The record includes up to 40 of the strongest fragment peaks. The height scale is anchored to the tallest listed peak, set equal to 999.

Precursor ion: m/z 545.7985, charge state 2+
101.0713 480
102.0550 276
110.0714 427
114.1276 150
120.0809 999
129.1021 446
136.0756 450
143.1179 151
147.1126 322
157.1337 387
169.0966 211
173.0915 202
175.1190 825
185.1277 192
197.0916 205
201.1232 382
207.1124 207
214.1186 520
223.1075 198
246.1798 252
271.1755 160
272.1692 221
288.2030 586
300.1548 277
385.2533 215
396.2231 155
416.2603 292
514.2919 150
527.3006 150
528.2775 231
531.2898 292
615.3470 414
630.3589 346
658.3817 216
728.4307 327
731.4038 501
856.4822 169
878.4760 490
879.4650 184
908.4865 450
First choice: FSQLTELPR
Estimated probability: 99%
Source protein: Rho GTPase-activating protein 32 (Arhgap32, Q811P8)
Residues: 192-200
Organism: Mus musculus
Neutral mass: 1089.582 Da
Peak annotations:
101.0713  imm(Q)
102.0550  imm(E)
120.0809  imm(F)
175.1190  y(1)
207.1124  a(2)
272.1692  y(2)
385.2533  y(3)
514.2919  y(4)
615.3470  y(5)
728.4307  y(6)
856.4822  y(7)

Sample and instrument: Organism(s): Mus musculus. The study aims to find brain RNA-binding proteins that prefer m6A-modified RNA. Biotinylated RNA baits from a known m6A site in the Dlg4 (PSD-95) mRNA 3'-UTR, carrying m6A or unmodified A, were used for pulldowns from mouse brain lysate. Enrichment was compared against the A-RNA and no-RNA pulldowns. Recorded for this sample: material: brain lysate; extract: RNA pulldown eluate (biotin elution). Proteolysis was carried out with trypsin. MS used: Q Exactive HF.